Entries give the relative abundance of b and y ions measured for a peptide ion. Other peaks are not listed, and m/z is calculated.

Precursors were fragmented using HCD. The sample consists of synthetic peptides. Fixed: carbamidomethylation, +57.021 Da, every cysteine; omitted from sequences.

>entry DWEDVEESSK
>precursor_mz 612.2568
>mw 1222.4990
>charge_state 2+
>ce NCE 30
147.113[30] y1+; 234.145[40] y2+;
302.114[460] b2+; 321.177[140] y3+;
431.156[60] b3+; 450.219[110] y4+;
554.743[20] y9++; 579.262[200] y5+;
645.251[10] b5+; 678.330[190] y6+;
793.357[569] y7+; 922.400[999] y8+

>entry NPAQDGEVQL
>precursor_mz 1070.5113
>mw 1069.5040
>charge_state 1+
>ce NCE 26
212.103[110] b2+; 260.160[60] y2+;
283.140[90] b3+; 359.229[50] y3+;
411.199[300] b4+; 526.226[340] b5+;
583.247[130] b6+; 660.320[50] y6+;
712.290[739] b7+; 788.378[220] y7+;
811.358[999] b8+; 859.416[100] y8+;
939.417[549] b9+; 956.468[430] y9+

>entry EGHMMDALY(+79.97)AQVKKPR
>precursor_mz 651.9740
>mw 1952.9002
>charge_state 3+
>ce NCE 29
175.119[179] y1+; 264.684[51] y4++;
272.172[769] y2+; 314.219[128] y5++;
324.130[730] b3+; 378.248[64] y6++;
400.267[372] y3+; 413.767[90] y7++;
455.171[295] b4+; 528.362[564] y4+;
535.281[218] y8++; 564.698[115] b9++;
586.211[103] b5+; 591.823[192] y9++;
627.342[372] y10++; 684.855[641] y11++;
701.238[77] b6+; 750.376[999] y12++;
755.489[205] y6+; 772.275[192] b7+;
815.896[871] y13++; 826.526[218] y7+;
885.359[167] b8+; 1069.555[77] y8+

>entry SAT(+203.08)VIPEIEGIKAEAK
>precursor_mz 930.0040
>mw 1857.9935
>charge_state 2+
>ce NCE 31
159.076[10] b2+; 218.150[20] y2+;
418.230[20] y4+; 546.325[50] y5+;
592.830[180] y11++; 649.372[70] y12++;
698.906[10] y13++; 716.430[70] y7+;
845.473[50] y8+; 958.557[40] y9+;
1087.599[20] y10+; 1184.652[999] y11+;
1297.736[120] y12+; 1396.805[20] y13+

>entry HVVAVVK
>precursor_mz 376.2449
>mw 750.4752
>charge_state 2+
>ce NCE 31
147.113[779] y1+; 237.135[699] b2+;
246.181[380] y2+; 336.203[250] b3+;
345.250[80] y3+; 407.240[999] b4+;
416.287[80] y4+; 506.309[899] b5+;
515.355[190] y5+; 605.377[100] b6+;
614.424[200] y6+

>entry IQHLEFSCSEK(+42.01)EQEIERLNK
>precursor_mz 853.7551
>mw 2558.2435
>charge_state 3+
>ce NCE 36
147.113[360] y1+; 242.150[240] b2+;
261.156[260] y2+; 311.171[100] b5++;
374.240[180] y3+; 379.209[999] b3+;
492.293[180] b4+; 530.341[370] y4+;
621.336[280] b5+; 659.383[390] y5+;
768.404[310] b6+; 772.468[500] y6+;
901.510[699] y7+; 1029.569[599] y8+;
1158.611[659] y9+; 1231.541[80] b10+;
1328.717[260] y10+

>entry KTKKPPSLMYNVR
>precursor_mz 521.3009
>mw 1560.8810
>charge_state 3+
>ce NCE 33
175.119[543] y1+; 230.150[282] b2+;
274.187[65] y2+; 292.200[43] b5++;
340.726[22] b6++; 341.671[43] y5++;
358.245[109] b3+; 384.242[43] b7++;
388.230[196] y3+; 440.784[87] b8++;
486.340[43] b4+; 490.255[130] y8++;
506.305[65] b9++; 538.781[999] y9++;
551.294[608] y4+; 602.829[174] y10++;
666.876[87] y11++; 682.334[500] y5+;
717.400[217] y12++; 795.418[152] y6+;
882.450[152] y7+; 979.503[130] y8+;
1076.556[348] y9+; 1204.651[22] y10+

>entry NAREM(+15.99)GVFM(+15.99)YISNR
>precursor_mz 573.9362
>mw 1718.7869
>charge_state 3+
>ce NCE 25
175.119[40] y1+; 186.087[10] b2+;
245.143[10] y4++; 289.162[30] y2+;
309.637[10] b5++; 326.674[50] y5++;
338.148[50] b6++; 342.188[30] b3+;
376.194[549] y3+; 387.682[170] b7++;
400.192[170] y6++; 461.216[200] b8++;
473.726[410] y7++; 489.278[509] y4+;
534.734[340] b9++; 616.265[110] b10++;
618.266[70] b5+; 652.341[999] y5+;
672.807[10] b11++; 675.288[160] b6+;
767.861[40] y12++; 774.356[629] b7+;
799.377[360] y6+; 803.379[10] y13++;
921.425[260] b8+; 946.445[380] y7+;
1068.460[100] b9+; 1231.523[40] b10+